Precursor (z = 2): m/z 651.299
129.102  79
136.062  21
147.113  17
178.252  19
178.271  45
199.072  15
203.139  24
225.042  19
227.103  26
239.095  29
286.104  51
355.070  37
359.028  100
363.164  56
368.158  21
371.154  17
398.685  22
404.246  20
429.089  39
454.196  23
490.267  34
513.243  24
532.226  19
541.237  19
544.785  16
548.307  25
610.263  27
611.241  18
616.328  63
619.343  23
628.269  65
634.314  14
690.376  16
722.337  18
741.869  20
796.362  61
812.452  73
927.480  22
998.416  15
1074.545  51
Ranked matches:
1) QGAQQDPASDTAL (good)
Modified residues: none
Theoretical neutral mass: 1300.5895 Da
Matched intensity: 19%
Precursor neutral mass: 1300.583 Da
Fragment ions:
129.102  79 ?
136.062  21 ?
147.113  17 ?
178.252  19 ?
178.271  45 ?
199.072  15 ?
203.139  24 y2
225.042  19 ?
227.103  26 ?
239.095  29 ?
286.104  51 ?
355.070  37 ?
359.028  100 ?
363.164  56 ?
368.158  21 b4-NH3
371.154  17 ?
398.685  22 ?
404.246  20 ?
429.089  39 ?
454.196  23 ?
490.267  34 ?
513.243  24 b5
532.226  19 ?
541.237  19 ?
544.785  16 ?
548.307  25 ?
610.263  27 b6-H2O
611.241  18 b6-NH3
616.328  63 ?
619.343  23 ?
628.269  65 b6
634.314  14 ?
690.376  16 ?
722.337  18 ?
741.869  20 ?
796.362  61 b8
812.452  73 ?
927.480  22 ?
998.416  15 b10
1074.545  51 ?

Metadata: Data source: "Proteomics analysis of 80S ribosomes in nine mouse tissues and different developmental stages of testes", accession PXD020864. The specimen is from Mus musculus. Sample details: material: kidney; time: adult; extract: 80S ribosome (monosome) proteins. The digestion used trypsin. Note that the data were acquired on Orbitrap Fusion Lumos with HCD fragmentation.